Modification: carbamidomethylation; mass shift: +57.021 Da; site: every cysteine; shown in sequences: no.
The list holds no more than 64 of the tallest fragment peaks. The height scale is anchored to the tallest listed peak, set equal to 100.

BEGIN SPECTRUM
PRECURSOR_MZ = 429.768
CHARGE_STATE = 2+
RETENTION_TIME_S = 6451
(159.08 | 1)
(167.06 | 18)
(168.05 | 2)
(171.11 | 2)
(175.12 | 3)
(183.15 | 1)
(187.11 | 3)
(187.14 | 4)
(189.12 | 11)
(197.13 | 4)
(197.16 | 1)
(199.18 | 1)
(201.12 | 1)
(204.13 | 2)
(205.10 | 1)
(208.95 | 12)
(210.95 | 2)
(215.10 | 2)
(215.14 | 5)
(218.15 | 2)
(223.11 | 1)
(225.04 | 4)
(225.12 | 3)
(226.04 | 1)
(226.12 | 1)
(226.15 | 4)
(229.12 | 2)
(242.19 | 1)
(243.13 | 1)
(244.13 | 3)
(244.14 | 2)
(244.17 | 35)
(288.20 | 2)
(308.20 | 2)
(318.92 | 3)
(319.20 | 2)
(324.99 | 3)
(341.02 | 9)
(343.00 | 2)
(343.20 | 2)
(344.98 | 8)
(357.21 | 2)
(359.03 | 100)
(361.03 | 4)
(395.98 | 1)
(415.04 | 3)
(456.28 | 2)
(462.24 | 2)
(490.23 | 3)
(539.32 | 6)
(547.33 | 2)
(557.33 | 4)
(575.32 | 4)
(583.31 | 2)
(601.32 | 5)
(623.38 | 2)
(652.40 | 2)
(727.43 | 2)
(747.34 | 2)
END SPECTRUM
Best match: KDVLTIGL (confidence 0.80)
Peaks accounted for: y2 189.12; b2 244.13; b3 343.20; b4 456.28; b5 557.33; b7 727.43; y2-H2O 171.11; b2-H2O 226.12; b5-H2O 539.32; b6-H2O 652.40

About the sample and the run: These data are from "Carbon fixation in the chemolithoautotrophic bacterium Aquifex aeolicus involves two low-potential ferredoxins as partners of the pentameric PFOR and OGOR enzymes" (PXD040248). The specimen is from Aquifex aeolicus. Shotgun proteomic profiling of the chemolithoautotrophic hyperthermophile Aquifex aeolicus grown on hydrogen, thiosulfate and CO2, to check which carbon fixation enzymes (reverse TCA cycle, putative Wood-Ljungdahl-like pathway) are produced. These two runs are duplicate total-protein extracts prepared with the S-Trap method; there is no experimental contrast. Recorded for this sample: strain: VF5; material: cells; medium: SME mineral medium with thiosulfate under H2/CO2; time: late exponential phase; extract: total protein extract (5% SDS), S-Trap digestion. Peptides were produced with trypsin as the protease. Instrument: Q Exactive; fragmentation: HCD.